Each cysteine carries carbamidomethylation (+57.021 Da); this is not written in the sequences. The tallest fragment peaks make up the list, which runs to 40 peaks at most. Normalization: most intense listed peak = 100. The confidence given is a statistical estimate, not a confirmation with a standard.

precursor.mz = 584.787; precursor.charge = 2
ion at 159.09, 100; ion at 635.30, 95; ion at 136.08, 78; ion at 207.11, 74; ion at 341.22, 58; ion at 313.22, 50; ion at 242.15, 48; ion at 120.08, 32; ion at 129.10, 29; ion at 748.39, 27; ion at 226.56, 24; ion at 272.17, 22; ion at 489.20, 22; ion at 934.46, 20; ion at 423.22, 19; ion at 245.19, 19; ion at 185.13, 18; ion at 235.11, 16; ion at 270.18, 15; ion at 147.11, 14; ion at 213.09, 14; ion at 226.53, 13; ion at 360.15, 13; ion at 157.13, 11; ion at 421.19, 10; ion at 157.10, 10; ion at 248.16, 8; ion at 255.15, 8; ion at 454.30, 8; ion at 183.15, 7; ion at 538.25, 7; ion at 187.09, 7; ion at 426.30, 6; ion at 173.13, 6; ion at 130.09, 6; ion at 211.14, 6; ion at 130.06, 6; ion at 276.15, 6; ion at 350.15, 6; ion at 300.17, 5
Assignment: AYWLPDFEK
Probability correct: 99%
Modifications: none; Monoisotopic mass: 1167.5601 Da; Backbone bonds with an ion: 7 of 8; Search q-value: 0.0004; From protein: Peptide ABC transporter substrate-binding protein (CBS1_06675, A0ABX5QSF3); Observed mass: 1167.559 Da; Order not shown by the fragments: A1-Y2
Assigned peaks:
imm F: 120.08
y_1-H2O: 129.10
y_1-NH3: 130.09
imm Y: 136.08
y_1: 147.11
imm W: 159.09
int(LP-CO): 183.15
a_2: 207.11
int(LP): 211.14
int(PD): 213.09
b_2: 235.11
int(WL-CO): 272.17
y_2: 276.15
int(WL): 300.17
int(YW): 350.15
int(PDF): 360.15
b_3: 421.19
y_3: 423.22
int(PDFE): 489.20
y_4: 538.25
y_5: 635.30
y_6: 748.39
y_7: 934.46

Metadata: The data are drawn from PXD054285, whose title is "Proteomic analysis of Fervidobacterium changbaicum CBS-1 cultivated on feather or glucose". organism=Fervidobacterium changbaicum. Digestion: trypsin. The data come from Orbitrap Exploris 480.